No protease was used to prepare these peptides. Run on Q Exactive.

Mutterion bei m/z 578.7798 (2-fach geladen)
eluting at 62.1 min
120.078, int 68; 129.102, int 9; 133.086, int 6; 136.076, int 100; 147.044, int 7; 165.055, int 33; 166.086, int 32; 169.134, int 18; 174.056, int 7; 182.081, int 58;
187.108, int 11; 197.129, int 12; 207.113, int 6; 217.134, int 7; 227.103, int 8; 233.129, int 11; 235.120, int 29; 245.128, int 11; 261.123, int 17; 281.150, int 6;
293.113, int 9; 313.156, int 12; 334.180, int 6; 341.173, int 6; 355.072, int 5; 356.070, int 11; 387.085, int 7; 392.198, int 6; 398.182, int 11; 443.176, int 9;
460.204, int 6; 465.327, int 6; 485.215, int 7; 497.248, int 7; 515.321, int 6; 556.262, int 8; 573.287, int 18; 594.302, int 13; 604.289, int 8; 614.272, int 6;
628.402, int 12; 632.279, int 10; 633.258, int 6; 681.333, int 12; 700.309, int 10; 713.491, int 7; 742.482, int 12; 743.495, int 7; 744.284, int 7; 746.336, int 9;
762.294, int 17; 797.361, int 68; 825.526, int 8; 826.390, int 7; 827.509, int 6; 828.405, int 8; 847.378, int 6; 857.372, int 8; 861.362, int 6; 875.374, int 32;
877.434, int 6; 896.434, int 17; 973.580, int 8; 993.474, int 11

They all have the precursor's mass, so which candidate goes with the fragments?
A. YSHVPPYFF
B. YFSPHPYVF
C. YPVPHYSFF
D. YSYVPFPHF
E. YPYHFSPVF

C fits best.

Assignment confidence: very high, 99%
Marked peaks: imm. F at 120.078, imm. Y at 136.076, y1 at 166.086, int. PV-CO at 169.134, int. PV at 197.129, a2 at 233.129, int. PH at 235.120, b2 at 261.123, y2 at 313.156, int. PHY at 398.182, int. PHYS at 485.215, y8++ at 497.248, b5 at 594.302, int. PHYSF at 632.279, int. PVPHYS at 681.333, y5 at 700.309, y6 at 797.361, b7-H2O at 826.390, y7 at 896.434, y8 at 993.474